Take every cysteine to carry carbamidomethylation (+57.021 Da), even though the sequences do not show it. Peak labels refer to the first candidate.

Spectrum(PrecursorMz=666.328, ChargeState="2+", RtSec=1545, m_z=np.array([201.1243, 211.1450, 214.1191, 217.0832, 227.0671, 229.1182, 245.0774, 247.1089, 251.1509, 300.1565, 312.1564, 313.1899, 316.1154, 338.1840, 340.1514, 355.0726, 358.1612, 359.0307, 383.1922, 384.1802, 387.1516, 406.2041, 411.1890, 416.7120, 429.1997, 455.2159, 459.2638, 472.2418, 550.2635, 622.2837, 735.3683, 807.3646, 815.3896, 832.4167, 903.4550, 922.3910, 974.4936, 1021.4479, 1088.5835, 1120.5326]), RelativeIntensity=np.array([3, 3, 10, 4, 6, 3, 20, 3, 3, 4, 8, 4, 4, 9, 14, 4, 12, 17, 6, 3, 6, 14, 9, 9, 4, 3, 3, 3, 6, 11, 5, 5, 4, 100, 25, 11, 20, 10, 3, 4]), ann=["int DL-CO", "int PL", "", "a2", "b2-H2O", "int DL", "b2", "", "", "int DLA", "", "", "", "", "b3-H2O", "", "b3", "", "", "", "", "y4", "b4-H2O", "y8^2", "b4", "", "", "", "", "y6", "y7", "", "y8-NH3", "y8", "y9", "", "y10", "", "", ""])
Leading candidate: EDLAAPLTDSSGR - secure, 99%
Molecular formula: C54H90N16O23
Theoretical neutral mass: 1330.6365 Da
Backbone bonds with an ion: 7 of 12
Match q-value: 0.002
Source protein: Spermine oxidase-like isoform X1 (LOC113510349, A0ABM3MB18)
Position in protein: 454-466
Species: Galleria mellonella
Observed mass: 1330.641 Da

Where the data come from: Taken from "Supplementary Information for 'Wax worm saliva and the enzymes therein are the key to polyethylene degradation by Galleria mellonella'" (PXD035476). The analysed material came from Galleria mellonella. The sample: material: saliva; time: larva; medium: beeswax. Proteins were proteolysed with trypsin. What were the spectra measured on? Q Exactive HF.